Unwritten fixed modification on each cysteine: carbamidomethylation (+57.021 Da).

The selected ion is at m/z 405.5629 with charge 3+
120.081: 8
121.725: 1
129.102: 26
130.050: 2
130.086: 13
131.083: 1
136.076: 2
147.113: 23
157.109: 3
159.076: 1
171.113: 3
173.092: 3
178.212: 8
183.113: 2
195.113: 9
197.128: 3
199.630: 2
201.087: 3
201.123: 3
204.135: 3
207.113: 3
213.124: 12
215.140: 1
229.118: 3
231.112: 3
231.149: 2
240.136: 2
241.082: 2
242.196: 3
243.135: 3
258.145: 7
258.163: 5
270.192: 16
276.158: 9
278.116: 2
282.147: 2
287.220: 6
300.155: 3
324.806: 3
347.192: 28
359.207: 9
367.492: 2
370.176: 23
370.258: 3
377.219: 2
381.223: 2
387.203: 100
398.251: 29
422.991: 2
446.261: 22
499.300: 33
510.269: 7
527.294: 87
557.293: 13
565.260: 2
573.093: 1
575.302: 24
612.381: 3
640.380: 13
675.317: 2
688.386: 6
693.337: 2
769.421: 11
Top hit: RLQELEVAEK
Posterior probability: 0.99
Modifications: none
Molecular formula: C52H91N15O18
Precursor mass error: +0.2 ppm
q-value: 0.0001
Taxon: Trichoplusia ni
Neutral mass: 1213.667 Da
Stretches of unproven order: R1-L2
Fragment annotation: 129.10 is y1-H2O, 130.09 is y1-NH3, 147.11 is y1, 171.11 is int VA, 173.09 is int AE-CO, 199.63 is b3++, 201.09 is int AE, 201.12 is int EV-CO, 215.14 is int EL-CO, 229.12 is int EV, 242.20 is a2, 243.14 is int EL, 258.15 is y2-H2O, 270.19 is b2, 276.16 is y2, 282.15 is int EVA-H2O, 300.16 is int EVA, 347.19 is y3, 370.26 is a3, 381.22 is b3-NH3, 398.25 is b3, 446.26 is y4, 499.30 is a4, 510.27 is b4-NH3, 527.29 is b4, 557.29 is y5-H2O, 575.30 is y5, 612.38 is a5, 640.38 is b5, 688.39 is y6, 769.42 is b6

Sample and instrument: The study's record names Spodoptera frugiperda and Trichoplusia ni. Conditions of this sample: strain: High Five; material: cells; extract: tryptic peptides, high pH reversed-phase prefractionated; method: MaxQuant Andromeda peak list, HCD FTMS. Digested with trypsin. Fragments with a clear isotope pattern were recalculated as singly charged ions.